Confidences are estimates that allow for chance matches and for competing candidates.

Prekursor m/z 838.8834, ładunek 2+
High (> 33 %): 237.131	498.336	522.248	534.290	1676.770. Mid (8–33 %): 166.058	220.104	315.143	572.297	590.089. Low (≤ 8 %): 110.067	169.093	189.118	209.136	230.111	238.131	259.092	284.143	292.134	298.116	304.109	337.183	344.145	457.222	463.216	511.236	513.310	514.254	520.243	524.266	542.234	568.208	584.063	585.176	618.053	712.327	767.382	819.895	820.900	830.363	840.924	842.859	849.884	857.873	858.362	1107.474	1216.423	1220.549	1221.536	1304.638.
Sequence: EDVLLNNENTDSEGK [60%]
Measured neutral mass: 1675.752 Da
Fragment annotation:
b3 344.145
b4 457.222
parent-NH3^2+ 830.363
y10 1107.474
y11 1220.549
parent 1676.770

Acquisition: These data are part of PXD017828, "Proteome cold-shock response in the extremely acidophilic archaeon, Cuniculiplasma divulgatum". Species: Cuniculiplasma divulgatum. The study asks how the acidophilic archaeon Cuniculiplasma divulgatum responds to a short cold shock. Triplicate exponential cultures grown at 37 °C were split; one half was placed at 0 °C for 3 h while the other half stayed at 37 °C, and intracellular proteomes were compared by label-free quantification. Recorded for this sample: strain: S5 (JCM 30642T); material: cells; medium: modified DSMZ medium 88. Protease: trypsin.